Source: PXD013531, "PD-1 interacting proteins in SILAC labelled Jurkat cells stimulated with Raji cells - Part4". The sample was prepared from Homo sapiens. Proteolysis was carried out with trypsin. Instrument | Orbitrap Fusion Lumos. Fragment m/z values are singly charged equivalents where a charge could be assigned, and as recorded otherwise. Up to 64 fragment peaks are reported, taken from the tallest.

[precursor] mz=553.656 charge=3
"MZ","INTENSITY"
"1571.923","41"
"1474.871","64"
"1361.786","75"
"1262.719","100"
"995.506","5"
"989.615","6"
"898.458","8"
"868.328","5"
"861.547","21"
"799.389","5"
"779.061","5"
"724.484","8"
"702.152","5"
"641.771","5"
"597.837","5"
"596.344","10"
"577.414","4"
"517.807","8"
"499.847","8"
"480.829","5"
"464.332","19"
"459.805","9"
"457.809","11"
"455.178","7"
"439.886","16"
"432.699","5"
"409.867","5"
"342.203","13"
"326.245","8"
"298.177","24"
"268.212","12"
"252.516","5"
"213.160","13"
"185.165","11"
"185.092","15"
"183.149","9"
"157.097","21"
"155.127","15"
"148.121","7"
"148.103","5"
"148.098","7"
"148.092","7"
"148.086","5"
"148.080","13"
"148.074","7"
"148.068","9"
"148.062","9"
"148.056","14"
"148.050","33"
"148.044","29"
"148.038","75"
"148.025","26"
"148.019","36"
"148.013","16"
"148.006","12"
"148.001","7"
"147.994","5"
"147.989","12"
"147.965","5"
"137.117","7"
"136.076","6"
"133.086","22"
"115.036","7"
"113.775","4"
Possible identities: {"SPLVAAMQHFLPVLK(+8.01)": "99%"}
Molecular formula: C72[13C]6H127N17[15N]2O18S
Share of listed intensity explained: 46%
Cleavages seen: 11 of 14
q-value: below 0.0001
From protein: Importin-7 (IPO7, O95373)
Position in protein: 168-182
Precursor neutral mass: 1657.946 Da
Order not fixed by the main ion series: A6-Q8, P12-V13
Interpreted peaks: 155.127 y1, 268.212 y2, 464.332 y4, 577.414 y5, 724.484 y6, 861.547 y7, 596.344 y10^2+, 1262.719 y11, 1361.786 y12, 1474.871 y13, 1571.923 y14, 185.092 b2, 298.177 b3, 137.117 y1-18, 157.097 a2, 185.165 internal LV-28, 213.160 internal LV